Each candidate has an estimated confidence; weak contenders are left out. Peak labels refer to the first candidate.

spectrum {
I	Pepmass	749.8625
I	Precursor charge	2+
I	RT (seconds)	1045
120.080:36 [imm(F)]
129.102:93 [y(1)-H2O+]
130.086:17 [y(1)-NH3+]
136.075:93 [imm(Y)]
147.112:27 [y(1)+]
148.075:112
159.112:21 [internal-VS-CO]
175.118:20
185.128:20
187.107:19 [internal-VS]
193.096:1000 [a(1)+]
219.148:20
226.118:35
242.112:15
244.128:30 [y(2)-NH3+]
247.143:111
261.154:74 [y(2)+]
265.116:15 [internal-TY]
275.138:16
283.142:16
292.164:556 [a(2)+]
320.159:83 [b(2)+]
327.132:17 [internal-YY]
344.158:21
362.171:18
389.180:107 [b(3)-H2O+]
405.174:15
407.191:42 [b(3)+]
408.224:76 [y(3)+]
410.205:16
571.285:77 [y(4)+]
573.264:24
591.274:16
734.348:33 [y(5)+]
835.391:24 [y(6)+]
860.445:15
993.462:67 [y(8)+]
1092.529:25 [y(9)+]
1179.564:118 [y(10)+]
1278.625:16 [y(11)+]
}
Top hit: [Carbamidomethyl]-YVSVGTTYYFNK, 90%
Mods: carbamidomethylation on the N-terminus
Molecular formula: C71H99N15O21
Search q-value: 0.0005
Observed mass: 1497.710 Da

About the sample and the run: The protein sample was treated with trypsin for digestion. Instrument = Q Exactive HF; fragmentation = HCD.